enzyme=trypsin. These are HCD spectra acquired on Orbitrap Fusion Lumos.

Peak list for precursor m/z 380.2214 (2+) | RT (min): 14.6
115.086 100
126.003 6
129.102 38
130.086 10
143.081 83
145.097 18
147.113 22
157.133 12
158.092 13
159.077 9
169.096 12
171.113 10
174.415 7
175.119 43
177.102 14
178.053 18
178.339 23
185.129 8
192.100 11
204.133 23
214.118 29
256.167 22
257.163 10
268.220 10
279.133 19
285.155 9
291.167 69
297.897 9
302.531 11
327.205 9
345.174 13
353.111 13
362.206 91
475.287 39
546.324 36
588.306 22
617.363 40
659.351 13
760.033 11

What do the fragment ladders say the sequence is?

In neutral form, the 2+ precursor at m/z 380.2214 has a mass of 758.428 Da.

The y ladder begins at 19.018 (water plus a proton) and is read from the C-terminus:
y1 147.113: +128.095 = K
y2 204.133: +57.020 = G
y3 291.167: +87.034 = S
y4 362.206: +71.039 = A
y5 475.287: +113.081 = L/I
y6 546.324: +71.037 = A
y7 617.363: +71.039 = A
Whole peptide (MH+) minus the last y ion: 142.07 = a mass that would fit A + A

b series, N-terminal residue first, counted from a proton (1.007):
b2 143.081: +142.074 = a mass that would fit A + A
b3 214.118: +71.037 = A
b4 285.155: +71.037 = A

These singly charged ions give only part of the sequence: [142.074]AALASGK. Read L as L or I.

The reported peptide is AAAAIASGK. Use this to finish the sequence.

AA accounts for the 142.074 gap (calc. 142.074).
Calculated mass 758.429 Da; observed 758.428 Da.

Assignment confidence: high, 99%
Marked peaks: a(2) 115.086 | y(1)-H2O 129.102 | y(1)-NH3 130.086 | b(2) 143.081 | y(1) 147.113 | int(AI-CO) 157.133 | int(AS) 159.077 | int(AI) 185.129 | y(2) 204.133 | b(3) 214.118 | int(AAI) 256.167 | a(4) 257.163 | b(4) 285.155 | y(3) 291.167 | int(AAAI) 327.205 | y(4)-NH3 345.174 | y(4) 362.206 | y(5) 475.287 | y(6) 546.324 | y(7) 617.363